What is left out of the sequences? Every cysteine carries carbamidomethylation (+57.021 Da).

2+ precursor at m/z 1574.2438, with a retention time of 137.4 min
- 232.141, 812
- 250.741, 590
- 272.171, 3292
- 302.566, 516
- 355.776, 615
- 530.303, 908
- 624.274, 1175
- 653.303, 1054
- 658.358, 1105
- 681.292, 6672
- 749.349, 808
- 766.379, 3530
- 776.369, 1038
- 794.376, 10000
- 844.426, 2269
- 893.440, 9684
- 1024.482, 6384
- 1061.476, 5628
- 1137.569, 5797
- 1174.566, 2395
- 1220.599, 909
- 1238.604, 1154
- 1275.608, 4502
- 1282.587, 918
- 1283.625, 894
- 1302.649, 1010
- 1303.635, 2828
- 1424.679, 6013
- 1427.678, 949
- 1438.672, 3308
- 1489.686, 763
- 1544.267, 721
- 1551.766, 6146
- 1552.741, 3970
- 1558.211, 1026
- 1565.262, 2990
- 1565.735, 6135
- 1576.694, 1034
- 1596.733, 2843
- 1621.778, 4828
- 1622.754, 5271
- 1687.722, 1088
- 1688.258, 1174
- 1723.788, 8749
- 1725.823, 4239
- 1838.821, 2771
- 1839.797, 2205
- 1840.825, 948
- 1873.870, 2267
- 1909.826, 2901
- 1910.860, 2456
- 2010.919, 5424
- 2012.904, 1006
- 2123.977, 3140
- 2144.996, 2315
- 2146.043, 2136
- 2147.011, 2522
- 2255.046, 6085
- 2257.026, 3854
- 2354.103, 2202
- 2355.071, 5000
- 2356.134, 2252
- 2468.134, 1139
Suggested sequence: VASGNDHLVMLTADGDLYTLGCGEQGQLGR
Confidence: almost certain, 99%
Precursor mass error: -1.0 ppm; Matched intensity: 64%; Bond coverage: 18 of 29; Source protein: Regulator of chromosome condensation (RCC1, P18754); Residues: 177-206; Measured neutral mass: 3146.473 Da; Order taken from the database: V1-D6, G15-D16, G21-C22, G23-E24, G26-L28, G29-R30
Marked peaks:
794.376,b8
893.440,b9
1723.788,y16
681.292,b7
1024.482,b10
1551.766,y14
1565.735,precursor-17^2
2255.046,y21
1424.679,b14
1137.569,b11
1061.476,y10
2010.919,y19
1275.608,y12
766.379,a8
1438.672,y13
2123.977,y20
1565.262,precursor-18^2
1596.733,b16
1838.821,y17
1174.566,y11
844.426,y8
2354.103,y22
1238.604,b12
658.358,y6
653.303,a7
776.369,b8-18
1302.649,y24^2
1220.599,b12-18
530.303,y5
232.141,y2

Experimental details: The sample was obtained from Homo sapiens. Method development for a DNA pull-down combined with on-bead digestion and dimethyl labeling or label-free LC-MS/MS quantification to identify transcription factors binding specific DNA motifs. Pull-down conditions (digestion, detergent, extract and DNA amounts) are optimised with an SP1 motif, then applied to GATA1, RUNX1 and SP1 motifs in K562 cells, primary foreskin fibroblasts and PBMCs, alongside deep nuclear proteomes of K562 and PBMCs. Recorded for this sample: strain: K562; treatment: none (nuclear proteome); extract: nuclear extract, FASP digest; method: label-free, SAX fractionation; fraction: SAX pH 3. Protease for the digest: trypsin. Spectra were acquired by HCD fragmentation.